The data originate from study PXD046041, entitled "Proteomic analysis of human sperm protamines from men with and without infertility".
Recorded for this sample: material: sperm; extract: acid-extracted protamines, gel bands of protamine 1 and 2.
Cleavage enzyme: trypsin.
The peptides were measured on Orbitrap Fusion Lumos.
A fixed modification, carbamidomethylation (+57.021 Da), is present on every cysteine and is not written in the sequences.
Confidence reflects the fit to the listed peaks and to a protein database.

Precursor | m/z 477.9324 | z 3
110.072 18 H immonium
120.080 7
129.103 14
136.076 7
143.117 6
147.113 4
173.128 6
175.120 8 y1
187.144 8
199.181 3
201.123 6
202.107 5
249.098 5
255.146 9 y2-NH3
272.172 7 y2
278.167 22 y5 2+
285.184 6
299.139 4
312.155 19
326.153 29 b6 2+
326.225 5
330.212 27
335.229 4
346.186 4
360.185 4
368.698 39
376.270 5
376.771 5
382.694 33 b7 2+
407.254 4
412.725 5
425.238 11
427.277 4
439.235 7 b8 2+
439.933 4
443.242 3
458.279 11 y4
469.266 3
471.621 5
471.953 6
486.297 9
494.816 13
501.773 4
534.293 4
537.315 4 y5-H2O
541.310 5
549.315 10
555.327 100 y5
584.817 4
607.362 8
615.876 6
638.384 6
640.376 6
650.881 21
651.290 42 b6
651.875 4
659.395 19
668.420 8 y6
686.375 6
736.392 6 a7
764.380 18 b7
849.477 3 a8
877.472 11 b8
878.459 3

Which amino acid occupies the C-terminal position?
Residue: arginine (R).

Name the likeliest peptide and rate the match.
ANDRGHLLPSVPR
Estimated probability: 99%

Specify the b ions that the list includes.
b6, b7 and b8.